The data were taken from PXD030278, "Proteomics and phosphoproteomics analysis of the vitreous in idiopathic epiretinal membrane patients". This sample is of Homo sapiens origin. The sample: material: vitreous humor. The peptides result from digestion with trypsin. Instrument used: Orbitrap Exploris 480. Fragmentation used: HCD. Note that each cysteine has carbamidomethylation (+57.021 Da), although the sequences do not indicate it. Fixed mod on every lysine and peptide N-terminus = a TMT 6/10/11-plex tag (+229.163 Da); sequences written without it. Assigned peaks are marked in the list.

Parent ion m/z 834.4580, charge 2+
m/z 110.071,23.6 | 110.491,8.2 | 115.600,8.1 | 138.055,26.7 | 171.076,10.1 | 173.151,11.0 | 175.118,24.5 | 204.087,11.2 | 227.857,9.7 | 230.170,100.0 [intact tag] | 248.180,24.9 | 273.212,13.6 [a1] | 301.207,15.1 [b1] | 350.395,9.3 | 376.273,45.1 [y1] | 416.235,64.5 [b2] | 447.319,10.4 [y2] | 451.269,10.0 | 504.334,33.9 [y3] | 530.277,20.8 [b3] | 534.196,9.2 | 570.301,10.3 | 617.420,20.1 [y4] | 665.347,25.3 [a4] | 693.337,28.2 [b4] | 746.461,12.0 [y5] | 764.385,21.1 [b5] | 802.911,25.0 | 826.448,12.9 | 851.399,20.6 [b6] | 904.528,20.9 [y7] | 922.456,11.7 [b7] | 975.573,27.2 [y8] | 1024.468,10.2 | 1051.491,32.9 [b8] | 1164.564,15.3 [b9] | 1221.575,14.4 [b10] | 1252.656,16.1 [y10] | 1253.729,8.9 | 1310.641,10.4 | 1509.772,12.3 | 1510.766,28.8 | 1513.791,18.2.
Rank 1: ADNYASAELGAK
Reliability: highly likely, 90%
Monoisotopic mass: 1666.8932 Da
Intensity explained: 64%
Bonds covered: 11 of 11
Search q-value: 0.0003
Protein match: Retinol-binding protein 3 (RBP3, P10745)
Position in protein: 949-960
Taxon: Homo sapiens
Termini: one end was not made by the enzyme
Stretches of unproven order: none